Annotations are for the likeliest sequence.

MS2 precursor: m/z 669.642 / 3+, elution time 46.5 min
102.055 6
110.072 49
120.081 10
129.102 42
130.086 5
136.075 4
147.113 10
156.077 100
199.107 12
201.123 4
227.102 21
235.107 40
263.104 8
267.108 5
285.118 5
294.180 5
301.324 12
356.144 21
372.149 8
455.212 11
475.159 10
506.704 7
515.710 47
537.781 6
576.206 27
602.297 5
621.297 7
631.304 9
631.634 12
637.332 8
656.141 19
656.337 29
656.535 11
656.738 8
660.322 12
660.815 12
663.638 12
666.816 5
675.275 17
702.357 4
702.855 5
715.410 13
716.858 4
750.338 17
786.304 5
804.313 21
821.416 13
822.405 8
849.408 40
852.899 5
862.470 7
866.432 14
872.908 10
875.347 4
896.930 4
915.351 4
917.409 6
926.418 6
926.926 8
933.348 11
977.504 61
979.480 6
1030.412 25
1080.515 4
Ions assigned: 156.077 y1, 977.504 b8, 110.072 imm(H), 515.710 y9^2+, 235.107 a2, 849.408 b7, 576.206 y5, 1030.412 y9, 356.144 PEE internal, 804.313 y7, 227.102 PE internal, 675.275 y6, 750.338 b6, 821.416 a7, 199.107 PE-CO internal, 663.638 p-H2O^3+, 933.348 y8, 455.212 PEEV internal, 120.081 imm(F), 475.159 y4, 872.908 y15^2+, 372.149 y3, 926.926 b16^2+ isotope, 263.104 b2, 506.704 y9-H2O^2+, 621.297 b5, 926.418 b16^2+, 537.781 b9^2+, 102.055 imm(E), 917.409 b16-H2O^2+, 267.108 y2-H2O, 602.297 b10^2+, 666.816 b11^2+, 786.304 y7-H2O, 285.118 y2, 852.899 b15-H2O^2+, 915.351 y8-H2O, 201.123 VT internal
Ranking:
1. DFTTREVKPEEVTCSEH (prob. 99%)
Elemental formula: C84H131N23O32S; Cleavages seen: 13 of 16; Source protein: Mitochondrial import inner membrane translocase subunit Tim9 (Timm9, Q9WV98); Protein positions: 35-51; Taxon: Mus musculus; Measured neutral mass: 2005.904 Da; Peptide ends: one end was not made by the enzyme

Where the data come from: Material from Mus musculus was analysed. Conditions of this sample: strain: C57BL/10J; extract: SDS lysate, MED FASP LysC and trypsin digest. Enzyme used for proteolysis: trypsin. Setup: Q Exactive HF, HCD.